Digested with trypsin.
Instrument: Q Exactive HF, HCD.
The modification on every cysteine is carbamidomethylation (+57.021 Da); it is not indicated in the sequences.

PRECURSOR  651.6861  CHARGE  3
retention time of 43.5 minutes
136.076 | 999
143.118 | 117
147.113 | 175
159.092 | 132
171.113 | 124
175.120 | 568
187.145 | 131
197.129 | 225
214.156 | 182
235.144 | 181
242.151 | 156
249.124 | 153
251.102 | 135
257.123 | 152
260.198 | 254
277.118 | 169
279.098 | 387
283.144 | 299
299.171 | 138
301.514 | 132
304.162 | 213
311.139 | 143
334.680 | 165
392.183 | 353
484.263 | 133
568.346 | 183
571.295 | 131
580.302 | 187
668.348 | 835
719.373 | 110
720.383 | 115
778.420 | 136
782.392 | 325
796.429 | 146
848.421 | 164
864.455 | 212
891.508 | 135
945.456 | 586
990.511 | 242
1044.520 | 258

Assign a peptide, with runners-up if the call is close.
QLGLQGAQLVYNPSATHR [0.99]

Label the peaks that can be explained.
  136.076 imm(Y)
  143.118 internal-LG-CO
  171.113 internal-LG
  175.120 y1
  214.156 a2
  242.151 b2
  257.123 internal-QGA
  299.171 b3
  334.680 y6++
  484.263 y4
  571.295 y5
  580.302 b6-NH3
  668.348 y6
  778.420 b8-H2O
  782.392 y7
  796.429 b8
  891.508 b9-H2O
  945.456 y8
  1044.520 y9